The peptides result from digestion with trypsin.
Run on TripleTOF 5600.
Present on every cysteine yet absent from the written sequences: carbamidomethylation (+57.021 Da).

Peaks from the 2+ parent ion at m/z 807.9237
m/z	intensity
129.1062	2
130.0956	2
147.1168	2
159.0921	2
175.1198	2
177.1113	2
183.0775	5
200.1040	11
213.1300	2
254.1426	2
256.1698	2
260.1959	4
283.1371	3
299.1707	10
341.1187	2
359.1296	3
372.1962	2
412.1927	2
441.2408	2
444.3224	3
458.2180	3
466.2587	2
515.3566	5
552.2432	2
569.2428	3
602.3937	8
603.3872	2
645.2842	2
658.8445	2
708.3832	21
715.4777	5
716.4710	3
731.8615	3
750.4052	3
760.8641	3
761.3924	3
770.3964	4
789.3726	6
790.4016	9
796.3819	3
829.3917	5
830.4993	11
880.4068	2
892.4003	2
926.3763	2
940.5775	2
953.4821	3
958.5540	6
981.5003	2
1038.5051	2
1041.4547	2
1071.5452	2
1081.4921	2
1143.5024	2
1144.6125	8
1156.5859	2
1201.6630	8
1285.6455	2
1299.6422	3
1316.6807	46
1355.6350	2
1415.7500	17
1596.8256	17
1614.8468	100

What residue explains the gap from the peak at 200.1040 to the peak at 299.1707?
The difference is 99.0667, which corresponds to valine (V), residue mass 99.0684.

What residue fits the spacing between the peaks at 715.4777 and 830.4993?
The two peaks differ by 115.0216; this matches aspartate (D), residue mass 115.0269.

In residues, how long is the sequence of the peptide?
15 residues.

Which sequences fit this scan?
{"AQVN[+0.9840]GWQDLSAALLK": 0.99}

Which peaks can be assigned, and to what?
mz,ion
1614.85,precursor
1316.68,y12
708.38,y13++
1415.75,y13
200.10,b2
830.50,y8
299.17,b3
602.39,y6
1201.66,y11
958.55,y9
183.08,b2-NH3
515.36,y5
715.48,y7
260.20,y2
1299.64,y12-NH3
444.32,y4
658.84,y12++
1355.64,b13
159.09,imm W

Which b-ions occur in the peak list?
b2, b3 and b13.